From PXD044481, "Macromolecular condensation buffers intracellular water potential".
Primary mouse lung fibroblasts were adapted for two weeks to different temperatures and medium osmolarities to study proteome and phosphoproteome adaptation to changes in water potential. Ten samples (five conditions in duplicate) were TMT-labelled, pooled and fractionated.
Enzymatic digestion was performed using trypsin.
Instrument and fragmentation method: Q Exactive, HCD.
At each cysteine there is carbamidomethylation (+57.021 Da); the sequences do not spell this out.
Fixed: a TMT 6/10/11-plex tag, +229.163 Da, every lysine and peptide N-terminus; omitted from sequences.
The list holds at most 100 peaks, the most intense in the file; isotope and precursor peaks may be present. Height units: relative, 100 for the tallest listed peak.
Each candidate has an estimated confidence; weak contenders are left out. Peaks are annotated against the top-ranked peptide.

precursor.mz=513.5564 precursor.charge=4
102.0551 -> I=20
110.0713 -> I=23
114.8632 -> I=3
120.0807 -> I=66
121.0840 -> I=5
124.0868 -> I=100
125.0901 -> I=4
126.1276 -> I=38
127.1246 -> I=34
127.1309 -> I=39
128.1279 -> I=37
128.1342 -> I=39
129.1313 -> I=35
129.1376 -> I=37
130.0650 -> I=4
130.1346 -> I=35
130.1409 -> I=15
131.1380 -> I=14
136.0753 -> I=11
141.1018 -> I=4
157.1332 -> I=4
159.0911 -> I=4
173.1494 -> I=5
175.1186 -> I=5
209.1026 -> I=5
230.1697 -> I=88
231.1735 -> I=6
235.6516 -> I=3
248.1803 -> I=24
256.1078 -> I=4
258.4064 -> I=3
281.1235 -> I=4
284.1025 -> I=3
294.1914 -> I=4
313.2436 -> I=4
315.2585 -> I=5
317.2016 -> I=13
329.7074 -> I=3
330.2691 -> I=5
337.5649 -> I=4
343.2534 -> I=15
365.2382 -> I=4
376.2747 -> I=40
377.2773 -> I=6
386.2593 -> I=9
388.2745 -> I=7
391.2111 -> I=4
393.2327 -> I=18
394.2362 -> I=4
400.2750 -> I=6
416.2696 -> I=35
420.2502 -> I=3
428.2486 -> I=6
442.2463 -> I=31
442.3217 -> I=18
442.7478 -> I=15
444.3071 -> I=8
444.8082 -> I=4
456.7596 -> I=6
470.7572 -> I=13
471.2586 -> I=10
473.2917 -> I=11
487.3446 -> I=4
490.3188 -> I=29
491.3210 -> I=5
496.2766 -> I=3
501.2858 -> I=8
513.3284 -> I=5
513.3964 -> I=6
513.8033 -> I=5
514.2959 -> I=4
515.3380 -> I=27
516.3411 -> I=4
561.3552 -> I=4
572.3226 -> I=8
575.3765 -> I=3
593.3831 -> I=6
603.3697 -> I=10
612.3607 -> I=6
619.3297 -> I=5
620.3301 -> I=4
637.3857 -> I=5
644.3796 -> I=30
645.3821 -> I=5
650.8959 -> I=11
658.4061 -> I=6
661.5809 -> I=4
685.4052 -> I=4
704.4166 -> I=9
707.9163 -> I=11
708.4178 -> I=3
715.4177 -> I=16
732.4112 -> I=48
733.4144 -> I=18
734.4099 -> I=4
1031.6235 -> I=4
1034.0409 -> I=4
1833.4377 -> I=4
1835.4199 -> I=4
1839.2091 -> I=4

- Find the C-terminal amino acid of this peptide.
  Lysine, written K.

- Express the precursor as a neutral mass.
  Result 2050.196 Da; calc: (m/z − 1.00728) × 4.

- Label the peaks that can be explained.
  y1 (376.2747); y2 (490.3188); y3 (637.3857); y6(2+) (612.3607); y8(2+) (704.4166); b1 (317.2016); b2 (416.2696); b3 (515.3380); b4 (644.3796); b5 (715.4177); b7(2+) (593.3831); b8(2+) (650.8959); b9(2+) (707.9163); y2-NH3 (473.2917); y4-H2O (733.4144); a2 (388.2745); a3 (487.3446); imm(E) (102.0551); imm(F) (120.0807); cleaved tag (230.1697); reporter (126.1276); reporter (127.1246); reporter (127.1309); reporter (128.1279); reporter (128.1342); reporter (129.1313); reporter (129.1376); reporter (130.1346); reporter (130.1409); reporter (131.1380); imm(F) M+1 (121.0840); cleaved tag M+1 (231.1735); y1 M+1 (377.2773); y2 M+1 (491.3210); b3 M+1 (516.3411); b4 M+1 (645.3821); b9(2+) M+1 (708.4178)

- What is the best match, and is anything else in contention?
    SVVEALKDNFNK (99%)

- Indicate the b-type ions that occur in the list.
  b1, b2, b3, b4, b5, b7, b8 and b9.

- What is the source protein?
  Ribosome-recycling factor, mitochondrial (Mrrf, Q9D6S7), residues 94 to 105.